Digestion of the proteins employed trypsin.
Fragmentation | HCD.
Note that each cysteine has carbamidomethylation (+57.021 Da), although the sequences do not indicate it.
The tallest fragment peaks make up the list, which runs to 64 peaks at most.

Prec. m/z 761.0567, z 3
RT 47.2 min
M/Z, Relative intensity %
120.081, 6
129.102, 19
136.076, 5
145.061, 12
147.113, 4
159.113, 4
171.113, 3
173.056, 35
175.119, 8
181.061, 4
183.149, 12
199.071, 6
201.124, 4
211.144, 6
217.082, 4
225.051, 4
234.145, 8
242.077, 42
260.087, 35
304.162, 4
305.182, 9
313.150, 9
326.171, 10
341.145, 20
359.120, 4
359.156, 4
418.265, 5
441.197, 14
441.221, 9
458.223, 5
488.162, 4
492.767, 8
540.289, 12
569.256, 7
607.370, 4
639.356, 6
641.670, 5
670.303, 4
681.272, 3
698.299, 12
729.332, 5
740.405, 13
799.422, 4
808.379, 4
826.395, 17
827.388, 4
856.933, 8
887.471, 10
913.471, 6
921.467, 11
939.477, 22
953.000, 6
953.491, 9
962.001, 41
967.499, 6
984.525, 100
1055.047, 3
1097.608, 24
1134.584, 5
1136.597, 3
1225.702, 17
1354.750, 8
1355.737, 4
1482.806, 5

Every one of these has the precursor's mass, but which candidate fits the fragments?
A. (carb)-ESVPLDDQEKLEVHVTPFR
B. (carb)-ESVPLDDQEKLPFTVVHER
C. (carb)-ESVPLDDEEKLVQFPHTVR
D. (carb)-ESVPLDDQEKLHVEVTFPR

The answer is (carb)-ESVPLDDQEKLPFTVVHER, option B. b and y ions matched to peaks: 15 for A, 21 for B, 11 for C and 15 for D.

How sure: 0.99
Fragment assignments:
175.119,y1
304.162,y2
441.221,y3
540.289,y4
639.356,y5
740.405,y6
887.471,y7
984.525,y8
492.767,y8^2+
1097.608,y9
1225.702,y10
1354.750,y11
1482.806,y12
799.422,y13^2+
856.933,y14^2+
913.471,y15^2+
962.001,y16^2+
641.670,y16^3+
1055.047,y18^2+
173.056,b1
260.087,b2
359.156,b3
967.499,y8-17
953.000,y16-18^2+
953.491,y16-17^2+
242.077,b2-18
341.145,b3-18
145.061,a1
183.149,int PL-28
201.124,int TV
211.144,int PL
326.171,int PLD
359.120,int DDQ
441.197,int PLDD
488.162,int DDQE
569.256,int PLDDQ
698.299,int PLDDQE
120.081,imm(F)